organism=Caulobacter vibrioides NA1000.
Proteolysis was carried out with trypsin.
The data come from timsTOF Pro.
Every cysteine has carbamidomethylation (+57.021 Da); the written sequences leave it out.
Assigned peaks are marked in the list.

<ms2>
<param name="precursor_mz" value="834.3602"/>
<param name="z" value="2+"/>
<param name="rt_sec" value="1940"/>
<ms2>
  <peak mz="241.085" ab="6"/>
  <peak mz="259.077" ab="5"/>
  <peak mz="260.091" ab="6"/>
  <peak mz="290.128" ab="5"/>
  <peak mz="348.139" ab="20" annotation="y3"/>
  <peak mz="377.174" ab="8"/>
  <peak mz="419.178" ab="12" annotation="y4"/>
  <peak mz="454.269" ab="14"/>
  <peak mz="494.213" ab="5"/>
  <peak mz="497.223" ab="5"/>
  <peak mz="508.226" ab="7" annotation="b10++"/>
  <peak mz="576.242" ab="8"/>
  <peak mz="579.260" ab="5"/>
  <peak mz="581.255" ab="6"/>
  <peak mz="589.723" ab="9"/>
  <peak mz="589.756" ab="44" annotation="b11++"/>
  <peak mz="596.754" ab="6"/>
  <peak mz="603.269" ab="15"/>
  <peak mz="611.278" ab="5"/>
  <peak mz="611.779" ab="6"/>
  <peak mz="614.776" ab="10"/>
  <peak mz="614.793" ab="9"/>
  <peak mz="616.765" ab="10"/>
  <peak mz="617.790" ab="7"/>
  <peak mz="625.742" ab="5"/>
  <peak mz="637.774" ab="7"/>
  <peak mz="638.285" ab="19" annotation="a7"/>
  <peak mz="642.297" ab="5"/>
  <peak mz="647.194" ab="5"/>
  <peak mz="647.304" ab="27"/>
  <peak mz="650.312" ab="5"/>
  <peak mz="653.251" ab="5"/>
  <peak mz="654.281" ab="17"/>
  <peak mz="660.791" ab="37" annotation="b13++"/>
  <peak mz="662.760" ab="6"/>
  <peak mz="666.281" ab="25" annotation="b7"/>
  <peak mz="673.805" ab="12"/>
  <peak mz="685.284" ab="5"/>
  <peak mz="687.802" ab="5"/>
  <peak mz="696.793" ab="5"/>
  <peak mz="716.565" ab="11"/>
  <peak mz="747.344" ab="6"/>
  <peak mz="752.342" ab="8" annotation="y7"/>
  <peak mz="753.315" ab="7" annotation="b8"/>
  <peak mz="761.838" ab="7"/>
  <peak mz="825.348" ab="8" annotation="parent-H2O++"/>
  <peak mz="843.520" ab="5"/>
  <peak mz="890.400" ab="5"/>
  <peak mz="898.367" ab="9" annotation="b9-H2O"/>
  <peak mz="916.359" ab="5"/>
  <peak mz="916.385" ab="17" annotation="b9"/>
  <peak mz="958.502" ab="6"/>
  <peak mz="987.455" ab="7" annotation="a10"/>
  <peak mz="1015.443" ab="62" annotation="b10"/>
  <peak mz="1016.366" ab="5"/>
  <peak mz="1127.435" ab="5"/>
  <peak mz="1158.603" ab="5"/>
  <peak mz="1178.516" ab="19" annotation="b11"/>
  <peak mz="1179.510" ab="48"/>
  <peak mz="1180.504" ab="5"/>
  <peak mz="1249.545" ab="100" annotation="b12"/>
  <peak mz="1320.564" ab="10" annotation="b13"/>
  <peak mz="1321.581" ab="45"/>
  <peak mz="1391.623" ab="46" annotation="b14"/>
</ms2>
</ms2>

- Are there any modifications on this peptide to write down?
  The answer is no.

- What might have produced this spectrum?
  GDGHADLSYVYAAAEE
Confidence: 0.99

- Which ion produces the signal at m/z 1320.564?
  m/z 1320.564 represents b13, namely the first 13 residues (GDGHADLSYVYAA), charge 1+.

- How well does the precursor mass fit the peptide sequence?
  The calculated m/z equals 834.3628; accordingly, the error equals -3.1 ppm.

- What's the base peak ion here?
  m/z 1249.545 is due to b12, that is, the first 12 residues (GDGHADLSYVYA), charge 1+.